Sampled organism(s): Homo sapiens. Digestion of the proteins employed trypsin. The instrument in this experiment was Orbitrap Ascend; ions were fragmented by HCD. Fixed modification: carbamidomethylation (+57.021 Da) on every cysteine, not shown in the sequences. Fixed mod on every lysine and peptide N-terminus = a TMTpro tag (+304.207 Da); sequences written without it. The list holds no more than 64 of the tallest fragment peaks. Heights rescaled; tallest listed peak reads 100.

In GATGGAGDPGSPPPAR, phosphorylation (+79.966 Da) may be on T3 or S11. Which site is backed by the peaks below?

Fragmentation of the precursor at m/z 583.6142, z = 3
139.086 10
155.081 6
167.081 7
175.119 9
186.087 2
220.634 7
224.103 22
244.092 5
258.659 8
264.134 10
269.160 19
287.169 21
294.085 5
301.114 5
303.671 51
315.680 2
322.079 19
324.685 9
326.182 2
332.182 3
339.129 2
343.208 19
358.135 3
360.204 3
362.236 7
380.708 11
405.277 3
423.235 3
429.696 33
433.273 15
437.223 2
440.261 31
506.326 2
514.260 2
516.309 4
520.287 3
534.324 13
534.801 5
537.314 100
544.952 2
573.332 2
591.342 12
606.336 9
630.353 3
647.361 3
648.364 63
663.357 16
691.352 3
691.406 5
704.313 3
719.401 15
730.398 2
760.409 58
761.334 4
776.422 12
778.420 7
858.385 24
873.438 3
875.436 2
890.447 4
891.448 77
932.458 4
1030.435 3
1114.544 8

S11, not T3, is consistent with y8²⁺ at 429.696, b5 at 648.364 and b8 at 891.448. The modification is assigned to S11: GATGGAGDPGS[+79.9663]PPPAR.

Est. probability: 0.99
Fragment matches:
155.081: int PG
175.119: y1
186.087: int GGA
220.634: y4²⁺
244.092: int AGD
269.160: y5²⁺
301.114: int GAGD
303.671: y6-H3PO4²⁺
322.079: int PGS[+79.9663]
326.182: y3-NH3
332.182: y7-H3PO4²⁺
343.208: y3
362.236: b1
380.708: y8-H3PO4²⁺
405.277: a2
423.235: y4-NH3
429.696: y8²⁺
433.273: b2
440.261: y4
506.326: a3
516.309: b3-H2O
520.287: y5-NH3
534.324: b3
537.314: y5
573.332: b4-H2O
591.342: b4
606.336: y6-H3PO4
630.353: b5-H2O
648.364: b5
663.357: y7-H3PO4
691.406: a6
704.313: y6
719.401: b6
760.409: y8-H3PO4
761.334: y7
776.422: b7
858.385: y8
873.438: b8-H2O
875.436: y9-H3PO4
891.448: b8
932.458: y10-H3PO4
1030.435: y10
1114.544: b11-H3PO4